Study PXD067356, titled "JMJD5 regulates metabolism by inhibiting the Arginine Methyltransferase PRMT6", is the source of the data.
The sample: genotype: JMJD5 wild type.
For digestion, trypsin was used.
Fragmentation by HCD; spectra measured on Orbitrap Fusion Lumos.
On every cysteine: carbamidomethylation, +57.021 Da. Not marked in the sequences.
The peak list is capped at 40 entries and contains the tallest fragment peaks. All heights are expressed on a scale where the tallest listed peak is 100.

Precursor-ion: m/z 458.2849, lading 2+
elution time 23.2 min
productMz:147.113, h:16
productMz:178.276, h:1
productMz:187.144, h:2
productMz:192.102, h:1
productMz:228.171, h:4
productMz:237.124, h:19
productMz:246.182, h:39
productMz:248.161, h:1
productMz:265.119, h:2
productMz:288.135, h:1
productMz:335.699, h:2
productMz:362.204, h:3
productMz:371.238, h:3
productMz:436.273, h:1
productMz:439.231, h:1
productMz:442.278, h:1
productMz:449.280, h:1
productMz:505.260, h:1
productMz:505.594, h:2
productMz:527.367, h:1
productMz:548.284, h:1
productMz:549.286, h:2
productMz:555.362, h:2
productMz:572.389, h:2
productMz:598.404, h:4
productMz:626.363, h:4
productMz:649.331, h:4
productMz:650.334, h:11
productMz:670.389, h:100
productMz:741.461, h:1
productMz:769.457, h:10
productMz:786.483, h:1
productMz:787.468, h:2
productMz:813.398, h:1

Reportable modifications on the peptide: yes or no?
The answer is no.

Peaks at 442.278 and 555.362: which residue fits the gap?
Observed difference: 113.084. Matching residue: leucine or isoleucine (L/I). Residue mass: 113.084.

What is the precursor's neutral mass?
With 1.00728 as the proton mass, (m/z − 1.00728) × 2 = 914.555 Da.

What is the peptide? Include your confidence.
  TLRAIDVK, 0.99

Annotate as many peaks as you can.
b6 670.39, y2 246.18, y1 147.11, b7 769.46, y2-H2O 228.17, b3 371.24, a2 187.14, b5 555.36, b6 2+ 335.70, a5 527.37, a7 741.46, b4 442.28, parent-H2O 2+ 449.28

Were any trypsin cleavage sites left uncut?
Total missed: 1 (after R3).

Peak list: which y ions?
y1 and y2.

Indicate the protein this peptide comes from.
Centrosomal protein of 192 kDa (CEP192, Q8TEP8, Homo sapiens), residues 361 to 368.